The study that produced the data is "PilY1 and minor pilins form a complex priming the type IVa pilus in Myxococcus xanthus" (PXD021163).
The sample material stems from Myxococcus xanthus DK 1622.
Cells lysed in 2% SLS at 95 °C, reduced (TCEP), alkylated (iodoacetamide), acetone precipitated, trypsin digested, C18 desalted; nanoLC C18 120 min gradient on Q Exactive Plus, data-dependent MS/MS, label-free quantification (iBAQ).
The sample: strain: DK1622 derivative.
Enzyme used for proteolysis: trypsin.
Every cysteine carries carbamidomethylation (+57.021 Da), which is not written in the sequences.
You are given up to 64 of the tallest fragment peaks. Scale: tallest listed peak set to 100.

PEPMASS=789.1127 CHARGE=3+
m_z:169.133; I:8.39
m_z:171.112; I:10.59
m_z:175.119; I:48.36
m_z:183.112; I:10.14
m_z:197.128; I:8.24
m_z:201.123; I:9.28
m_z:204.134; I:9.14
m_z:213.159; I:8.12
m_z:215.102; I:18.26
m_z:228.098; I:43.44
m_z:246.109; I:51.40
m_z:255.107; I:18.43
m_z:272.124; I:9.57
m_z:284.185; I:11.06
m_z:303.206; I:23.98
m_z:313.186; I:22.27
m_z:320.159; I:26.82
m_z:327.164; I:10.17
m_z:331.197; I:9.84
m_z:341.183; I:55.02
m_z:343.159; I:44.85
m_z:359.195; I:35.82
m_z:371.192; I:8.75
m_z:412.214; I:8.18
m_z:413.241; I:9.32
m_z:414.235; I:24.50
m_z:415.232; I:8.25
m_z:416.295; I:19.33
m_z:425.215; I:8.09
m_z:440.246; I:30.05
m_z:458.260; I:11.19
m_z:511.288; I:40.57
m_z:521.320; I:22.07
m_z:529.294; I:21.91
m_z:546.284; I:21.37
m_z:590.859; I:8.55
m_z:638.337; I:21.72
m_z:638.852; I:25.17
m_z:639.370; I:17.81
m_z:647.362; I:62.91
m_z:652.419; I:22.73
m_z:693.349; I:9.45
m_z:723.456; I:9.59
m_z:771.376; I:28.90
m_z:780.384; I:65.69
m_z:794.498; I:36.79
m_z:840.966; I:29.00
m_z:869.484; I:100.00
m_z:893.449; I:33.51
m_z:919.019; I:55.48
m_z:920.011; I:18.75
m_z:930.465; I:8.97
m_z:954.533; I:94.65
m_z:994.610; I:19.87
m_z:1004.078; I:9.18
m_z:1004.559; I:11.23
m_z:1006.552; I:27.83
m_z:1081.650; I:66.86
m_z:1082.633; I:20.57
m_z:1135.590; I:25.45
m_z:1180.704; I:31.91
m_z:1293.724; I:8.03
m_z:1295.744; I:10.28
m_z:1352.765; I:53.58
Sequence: SGTLVAVGGGTIGDVSTVAAHVLKR [high, 99%]
PTMs: none
Chemical formula: C102H177N31O33
Theoretical neutral mass: 2364.3125 Da
Cleavages seen: 16 of 24
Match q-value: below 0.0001
Source protein: 3-dehydroquinate synthase (MXAN_3521, Q1D6K8)
Location: 55-79
Precursor neutral mass: 2364.316 Da
Order taken from the database: S1-T3, G9-I12, T17-V18, H21-V22, L23-K24
Peak identities:
| m/z | ion |
|---|---|
| 171.11 | VA internal |
| 175.12 | y1 |
| 183.11 | TV-H2O internal |
| 201.12 | TV internal |
| 213.16 | LV internal |
| 215.10 | DV internal |
| 228.10 | b3-H2O |
| 246.11 | b3 |
| 272.12 | GDV internal |
| 331.20 | a4 |
| 341.18 | b4-H2O |
| 359.20 | b4 |
| 416.30 | y3 |
| 440.25 | b5-H2O |
| 458.26 | b5 |
| 511.29 | b6-H2O |
| 529.29 | b6 |
| 590.86 | y11^2 |
| 639.37 | y12-H2O^2 |
| 652.42 | y5 |
| 723.46 | y6 |
| 794.50 | y7 |
| 840.97 | y17^2 |
| 869.48 | y18^2 |
| 919.02 | y19^2 |
| 954.53 | y20^2 |
| 994.61 | y9 |
| 1004.08 | y21^2 |
| 1081.65 | y10 |
| 1180.70 | y11 |
| 1295.74 | y12 |
| 1352.77 | y13 |